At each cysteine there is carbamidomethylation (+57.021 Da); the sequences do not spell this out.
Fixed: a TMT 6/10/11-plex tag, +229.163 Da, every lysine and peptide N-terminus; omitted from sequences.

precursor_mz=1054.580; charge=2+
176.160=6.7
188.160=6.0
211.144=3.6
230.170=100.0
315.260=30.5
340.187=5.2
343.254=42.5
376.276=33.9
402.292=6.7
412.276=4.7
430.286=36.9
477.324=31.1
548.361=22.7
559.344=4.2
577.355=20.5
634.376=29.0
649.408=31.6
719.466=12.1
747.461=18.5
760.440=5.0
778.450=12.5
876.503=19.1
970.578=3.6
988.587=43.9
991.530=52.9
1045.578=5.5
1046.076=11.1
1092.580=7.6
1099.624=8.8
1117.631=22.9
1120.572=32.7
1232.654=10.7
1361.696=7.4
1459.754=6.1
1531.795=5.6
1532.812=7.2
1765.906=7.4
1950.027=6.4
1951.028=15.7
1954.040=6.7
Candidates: {"LSFGLEDEPLETATK": 0.99}
Mods: only the fixed ones
Formula: C89[13C]8H156N18[15N]2O31
Calculated mass: 2107.1454 Da
Intensity explained: 93%
Cleavages seen: 13 of 14
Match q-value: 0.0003
Protein match: Erlin-2 (ERLIN2, O94905)
Residues: 323-337
Protein's organism: Homo sapiens
Measured neutral mass: 2107.145 Da
Order not fixed by the main ion series: P9-L10
Peaks accounted for:
176.160=6.7 (?)
188.160=6.0 (?)
211.144=3.6 (int. PL)
230.170=100.0 (cleaved tag)
315.260=30.5 (a1)
340.187=5.2 (int. EPL)
343.254=42.5 (b1)
376.276=33.9 (y1)
402.292=6.7 (a2)
412.276=4.7 (b2-H2O)
430.286=36.9 (b2)
477.324=31.1 (y2)
548.361=22.7 (y3)
559.344=4.2 (b3-H2O)
577.355=20.5 (b3)
634.376=29.0 (b4)
649.408=31.6 (y4)
719.466=12.1 (a5)
747.461=18.5 (b5)
760.440=5.0 (y5-H2O)
778.450=12.5 (y5)
876.503=19.1 (b6)
970.578=3.6 (y7-H2O)
988.587=43.9 (y7)
991.530=52.9 (b7)
1045.578=5.5 (p-H2O(2+))
1046.076=11.1 (p-NH3(2+))
1092.580=7.6 (a8)
1099.624=8.8 (y8-H2O)
1117.631=22.9 (y8)
1120.572=32.7 (b8)
1232.654=10.7 (y9)
1361.696=7.4 (y10)
1459.754=6.1 (b11)
1531.795=5.6 (y12)
1532.812=7.2 (?)
1765.906=7.4 (y14)
1950.027=6.4 (?)
1951.028=15.7 (?)
1954.040=6.7 (?)

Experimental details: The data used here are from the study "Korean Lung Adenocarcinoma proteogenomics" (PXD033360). The sample was taken from Homo sapiens. Proteolysis was carried out with trypsin. Mass spectrometer: Q Exactive. Fragmentation method: HCD.